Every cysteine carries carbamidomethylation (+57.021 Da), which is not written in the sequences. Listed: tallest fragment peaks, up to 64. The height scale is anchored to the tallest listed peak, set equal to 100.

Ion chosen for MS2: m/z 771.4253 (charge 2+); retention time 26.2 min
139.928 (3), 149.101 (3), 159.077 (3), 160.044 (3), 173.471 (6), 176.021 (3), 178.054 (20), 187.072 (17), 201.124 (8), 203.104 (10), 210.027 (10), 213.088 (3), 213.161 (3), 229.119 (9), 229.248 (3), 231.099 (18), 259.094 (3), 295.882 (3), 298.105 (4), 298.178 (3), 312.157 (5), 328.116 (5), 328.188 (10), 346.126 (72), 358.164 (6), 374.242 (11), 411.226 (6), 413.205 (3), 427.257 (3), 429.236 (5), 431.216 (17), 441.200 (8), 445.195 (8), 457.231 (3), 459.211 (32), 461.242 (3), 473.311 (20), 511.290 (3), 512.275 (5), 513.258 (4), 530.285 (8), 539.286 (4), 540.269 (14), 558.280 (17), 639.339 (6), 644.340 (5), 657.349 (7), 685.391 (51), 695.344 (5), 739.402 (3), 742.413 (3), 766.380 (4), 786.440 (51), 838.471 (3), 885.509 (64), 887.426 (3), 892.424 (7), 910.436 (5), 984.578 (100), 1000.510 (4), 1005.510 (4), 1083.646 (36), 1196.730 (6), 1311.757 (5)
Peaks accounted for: 201.124 -> VT internal, 203.104 -> a2, 213.088 -> b2-H2O, 213.161 -> LV internal, 229.119 -> DL internal, 231.099 -> b2, 298.178 -> VTP internal, 312.157 -> PDV internal, 328.116 -> b3-H2O, 328.188 -> DLV internal, 346.126 -> b3, 358.164 -> EDL internal, 374.242 -> y4, 413.205 -> VTPD internal, 427.257 -> DLVV internal, 431.216 -> a4, 441.200 -> b4-H2O, 457.231 -> EDLV internal, 459.211 -> b4, 473.311 -> y5, 530.285 -> a5, 539.286 -> PDVGGI internal, 540.269 -> b5-H2O, 558.280 -> b5, 639.339 -> b6-H2O, 657.349 -> b6, 685.391 -> y7, 786.440 -> y8, 885.509 -> y9, 984.578 -> y10, 1083.646 -> y11, 1196.730 -> y12, 1311.757 -> y13
Interpretation: TEDLVVVTPDVGGIK, probability 99%
Modified residues: none; Precursor error: +0.8 ppm; Share of listed intensity explained: 79%; Cleavages seen: 9 of 14; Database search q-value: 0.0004; Protein's organism: Kuenenia stuttgartiensis; Stretches of unproven order: T1-E2, P9-D10, G12-K15

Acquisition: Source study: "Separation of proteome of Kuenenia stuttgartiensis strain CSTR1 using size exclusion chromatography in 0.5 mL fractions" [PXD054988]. Sample from Candidatus Kuenenia stuttgartensis. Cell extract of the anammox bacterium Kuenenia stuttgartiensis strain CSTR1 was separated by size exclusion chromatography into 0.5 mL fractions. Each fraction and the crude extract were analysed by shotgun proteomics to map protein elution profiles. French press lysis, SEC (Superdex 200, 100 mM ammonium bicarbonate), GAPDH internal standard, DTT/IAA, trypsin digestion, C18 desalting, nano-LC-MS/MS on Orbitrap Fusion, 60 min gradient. Sample details: run type: fraction series; strain: CSTR1; material: cell extract; extract: size exclusion fraction F18 (0.5 mL); fraction: F18. The proteins underwent trypsin digestion. Which instrument and fragmentation? Orbitrap Fusion and HCD.